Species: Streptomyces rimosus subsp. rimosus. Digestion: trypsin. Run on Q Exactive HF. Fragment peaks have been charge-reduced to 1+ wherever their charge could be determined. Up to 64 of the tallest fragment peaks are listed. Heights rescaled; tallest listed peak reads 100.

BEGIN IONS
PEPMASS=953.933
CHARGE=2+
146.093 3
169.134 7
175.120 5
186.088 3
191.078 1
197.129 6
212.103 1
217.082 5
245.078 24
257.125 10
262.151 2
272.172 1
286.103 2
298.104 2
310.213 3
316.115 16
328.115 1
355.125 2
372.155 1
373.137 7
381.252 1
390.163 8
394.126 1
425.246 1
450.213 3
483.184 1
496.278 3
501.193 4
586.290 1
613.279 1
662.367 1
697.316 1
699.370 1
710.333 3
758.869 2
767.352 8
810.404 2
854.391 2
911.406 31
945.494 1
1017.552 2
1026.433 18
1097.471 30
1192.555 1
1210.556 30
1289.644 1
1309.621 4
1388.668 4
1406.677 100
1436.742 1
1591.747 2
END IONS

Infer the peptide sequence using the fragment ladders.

The neutral mass is 1905.851 Da for the 2+ precursor at m/z 953.933.

The y series is read from the C-terminus and starts from water plus a proton (19.018):
y1 175.120: +156.102 = R
y2 262.151: +87.031 = S
y4 450.213: +188.062 = a gap, perhaps G + M, or S + T
y5 613.279: +163.066 = Y
y6 710.333: +97.054 = P
y7 767.352: +57.019 = G
y8 854.391: +87.039 = S
y9 911.406: +57.015 = G
y10 1026.433: +115.027 = D
y11 1097.471: +71.038 = A
y12 1210.556: +113.085 = L/I
y13 1309.621: +99.065 = V
y14 1406.677: +97.056 = P
y16 1591.747: +185.070 = a gap, perhaps A + N, or G + Q
MH+ exceeds the last y ion by 315.11, corresponding to a gap, perhaps E + W

The b series is read from the N-terminus and starts from a proton (1.007):
b2 245.078: +244.071 = a gap, perhaps D + E, or M(+15.99) + P
b3 316.115: +71.037 = A
b4 373.137: +57.022 = G
b5 501.193: +128.056 = Q
b7 697.316: +196.123 = a gap, perhaps P + V
b8 810.404: +113.088 = L/I

Together the steps give [244.071]AGQPVLADGSGPY[188.062]SR, with each open stretch written as its mass. Each L may be isoleucine.

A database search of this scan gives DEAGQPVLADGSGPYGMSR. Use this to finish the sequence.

The gap of 244.071 is DE, calculated 244.070.
The gap of 188.062 is GM, calculated 188.062.
The peptide's calculated mass is 1905.853 Da.

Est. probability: 0.99
Peaks accounted for: 175.120 = y1 | 262.151 = y2 | 450.213 = y4 | 613.279 = y5 | 710.333 = y6 | 767.352 = y7 | 854.391 = y8 | 911.406 = y9 | 1026.433 = y10 | 1097.471 = y11 | 1210.556 = y12 | 1309.621 = y13 | 1406.677 = y14 | 1591.747 = y16 | 245.078 = b2 | 316.115 = b3 | 373.137 = b4 | 501.193 = b5 | 697.316 = b7 | 810.404 = b8 | 1192.555 = y12-H2O | 1388.668 = y14-H2O | 758.869 = y15-H2O 2+ | 298.104 = b3-H2O | 355.125 = b4-H2O | 483.184 = b5-H2O | 217.082 = a2 | 169.134 = int PV-CO | 186.088 = int GQ | 197.129 = int PV | 257.125 = int AGQ | 310.213 = int PVL | 381.252 = int PVLA | 496.278 = int PVLAD